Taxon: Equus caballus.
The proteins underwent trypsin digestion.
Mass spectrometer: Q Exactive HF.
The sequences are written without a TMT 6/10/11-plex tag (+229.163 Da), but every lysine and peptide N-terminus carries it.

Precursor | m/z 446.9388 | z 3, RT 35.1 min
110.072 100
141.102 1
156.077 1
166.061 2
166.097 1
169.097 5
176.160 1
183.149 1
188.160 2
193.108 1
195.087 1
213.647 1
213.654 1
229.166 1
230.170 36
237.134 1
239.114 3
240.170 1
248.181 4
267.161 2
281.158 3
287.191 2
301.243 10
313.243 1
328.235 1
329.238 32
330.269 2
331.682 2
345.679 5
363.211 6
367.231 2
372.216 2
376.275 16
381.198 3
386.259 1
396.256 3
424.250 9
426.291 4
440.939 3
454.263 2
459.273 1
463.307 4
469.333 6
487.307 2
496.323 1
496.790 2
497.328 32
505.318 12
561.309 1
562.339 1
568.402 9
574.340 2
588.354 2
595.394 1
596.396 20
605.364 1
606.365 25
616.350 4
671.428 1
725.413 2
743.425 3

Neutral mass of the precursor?
M = (m/z − 1.00728) × 3 = 1337.795 Da.

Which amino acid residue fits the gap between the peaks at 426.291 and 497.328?
With a residue mass of 71.037, alanine (A) matches the gap of 71.037.

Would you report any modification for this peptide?
No, there is none to report.

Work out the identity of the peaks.
376.275 → y(1)
505.318 → y(2)
606.365 → y(3)
743.425 → y(4)
372.216 → y(4)++
329.238 → b(1)
426.291 → b(2)
497.328 → b(3)
596.396 → b(4)
367.231 → b(5)++
487.307 → y(2)-H2O
588.354 → y(3)-H2O
725.413 → y(4)-H2O
363.211 → y(4)-H2O++
496.790 → y(7)-H2O++
301.243 → a(1)
469.333 → a(3)
568.402 → a(4)
440.939 → precursor-H2O+++
141.102 → int PA-CO
169.097 → int PA
237.134 → int VH
239.114 → int HT
110.072 → Imm-H
230.170 → tag ion

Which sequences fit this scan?
VPAVHTEK
Conf.: confident
Other contenders: n/a

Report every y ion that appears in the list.
y1, y2, y3 and y4.

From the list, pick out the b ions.
b1, b2, b3, b4 and b5.

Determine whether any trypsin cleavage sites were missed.
No site was missed.

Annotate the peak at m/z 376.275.
The peak at m/z 376.275 comes from y(1), that is, the last residue (K), charge 1+.